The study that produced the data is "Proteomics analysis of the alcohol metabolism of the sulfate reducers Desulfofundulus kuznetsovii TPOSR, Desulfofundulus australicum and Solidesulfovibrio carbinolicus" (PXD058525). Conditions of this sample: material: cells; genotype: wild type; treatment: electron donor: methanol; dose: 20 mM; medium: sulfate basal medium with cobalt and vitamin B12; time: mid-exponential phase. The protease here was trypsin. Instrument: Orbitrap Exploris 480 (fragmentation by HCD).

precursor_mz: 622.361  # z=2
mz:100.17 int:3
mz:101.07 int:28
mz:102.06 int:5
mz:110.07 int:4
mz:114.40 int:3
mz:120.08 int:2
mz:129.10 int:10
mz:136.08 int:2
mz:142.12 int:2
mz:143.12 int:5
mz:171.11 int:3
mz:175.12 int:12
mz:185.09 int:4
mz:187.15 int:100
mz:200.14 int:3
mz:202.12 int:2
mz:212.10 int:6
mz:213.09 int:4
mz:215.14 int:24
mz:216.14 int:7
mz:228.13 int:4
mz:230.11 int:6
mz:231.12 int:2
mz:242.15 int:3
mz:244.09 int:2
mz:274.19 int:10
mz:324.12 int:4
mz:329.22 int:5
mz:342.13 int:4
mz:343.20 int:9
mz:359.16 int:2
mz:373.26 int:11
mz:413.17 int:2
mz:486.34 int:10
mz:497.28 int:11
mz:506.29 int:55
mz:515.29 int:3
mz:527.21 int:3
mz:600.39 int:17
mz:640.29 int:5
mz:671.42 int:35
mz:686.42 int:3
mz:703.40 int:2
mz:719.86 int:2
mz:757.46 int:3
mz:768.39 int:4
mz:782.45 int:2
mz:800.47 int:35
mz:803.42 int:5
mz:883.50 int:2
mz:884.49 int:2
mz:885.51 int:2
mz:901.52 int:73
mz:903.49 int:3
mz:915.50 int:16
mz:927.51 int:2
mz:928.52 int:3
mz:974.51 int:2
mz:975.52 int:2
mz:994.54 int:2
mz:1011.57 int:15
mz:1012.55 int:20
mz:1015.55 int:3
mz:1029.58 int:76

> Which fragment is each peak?
- 175.12: y1 +R
- 274.19: y2 +V
- 373.26: y3 +V
- 486.34: y4 +L
- 600.39: y5 +N
- 671.42: y6 +A
- 800.47: y7 +E
- 901.52: y8 +T
- 1029.58: y9 +Q
- 515.29: y9²⁺
- 215.14: b2 +TI
- 343.20: b3 +Q
- 782.45: y7-H2O
- 883.50: y8-H2O
- 884.49: y8-NH3
- 1011.57: y9-H2O
- 1012.55: y9-NH3
- 506.29: y9-H2O²⁺
- 187.15: a2
- 200.14: internal NL-CO
- 202.12: internal QT-CO
- 212.10: internal QT-H2O
- 228.13: internal NL
- 230.11: internal QT
- 242.15: internal IQ
- 359.16: internal QTE
- 101.07: Imm-Q
- 102.06: Imm-E

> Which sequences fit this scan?
TIQTEANLVVR, near certain